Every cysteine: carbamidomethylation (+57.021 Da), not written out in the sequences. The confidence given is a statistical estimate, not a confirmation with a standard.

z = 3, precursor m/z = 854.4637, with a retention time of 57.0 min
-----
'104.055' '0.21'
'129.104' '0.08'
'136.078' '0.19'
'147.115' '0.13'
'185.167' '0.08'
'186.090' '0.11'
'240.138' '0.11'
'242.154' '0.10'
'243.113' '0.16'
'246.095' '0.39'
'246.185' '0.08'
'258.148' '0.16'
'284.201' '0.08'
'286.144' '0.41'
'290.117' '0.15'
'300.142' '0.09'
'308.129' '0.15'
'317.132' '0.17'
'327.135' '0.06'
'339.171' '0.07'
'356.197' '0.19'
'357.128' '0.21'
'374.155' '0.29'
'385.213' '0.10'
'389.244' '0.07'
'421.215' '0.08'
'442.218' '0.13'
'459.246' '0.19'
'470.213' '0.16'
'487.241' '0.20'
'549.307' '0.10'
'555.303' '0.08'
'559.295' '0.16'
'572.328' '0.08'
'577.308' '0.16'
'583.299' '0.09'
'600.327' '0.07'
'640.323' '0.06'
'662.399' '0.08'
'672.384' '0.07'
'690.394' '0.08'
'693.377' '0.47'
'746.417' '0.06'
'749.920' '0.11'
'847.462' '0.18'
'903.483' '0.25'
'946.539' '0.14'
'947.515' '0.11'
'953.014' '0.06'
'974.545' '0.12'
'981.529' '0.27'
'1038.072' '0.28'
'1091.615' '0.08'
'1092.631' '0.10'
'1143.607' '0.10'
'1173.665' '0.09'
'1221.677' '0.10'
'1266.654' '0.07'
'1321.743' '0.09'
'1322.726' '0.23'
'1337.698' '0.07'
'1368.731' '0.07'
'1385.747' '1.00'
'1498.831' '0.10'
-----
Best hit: MNAGILGVGSYIPDNIVTNKDLEK, probability 0.98
Precursor error: +19.0 ppm
Matched intensity: 72%
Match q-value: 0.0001
Precursor neutral mass: 2560.369 Da
Stretches of unproven order: M1-N2, G9-Y11, P13-D14, N15-I16, N19-D21
Peaks accounted for:
1385.747  y12
693.377  y12²⁺
246.095  b2
374.155  b4
1038.072  y19²⁺
981.529  y18²⁺
903.483  y16²⁺
357.128  b4-NH3
104.055  imm(M)
487.241  b5
136.078  imm(Y)
459.246  a5
356.197  int. NAGI
847.462  y7
317.132  b3
470.213  b5-NH3
243.113  int. NAG
258.148  y2-H2O
290.117  int. GSY-H2O
308.129  int. GSY
946.539  y8
147.115  y1
749.920  y13²⁺
186.090  int. NA
1498.831  y13
1143.607  b22²⁺
242.154  int. AGI
583.299  b6-NH3
1173.665  y10
284.201  int. GIL
421.215  int. GSYI
572.328  a6
129.104  y1-H2O
1368.731  y12-NH3
600.327  b6
389.244  y3
746.417  y6
640.323  b7-NH3
327.135  int. PDN
953.014  y17²⁺

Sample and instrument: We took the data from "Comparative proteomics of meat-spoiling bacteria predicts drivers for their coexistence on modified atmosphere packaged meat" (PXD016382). Sample details: material: bacterial cells; medium: meat simulation medium; time: exponential growth phase. Proteins were subjected to digestion with trypsin. Instrument: Q Exactive HF-X (fragmentation by HCD).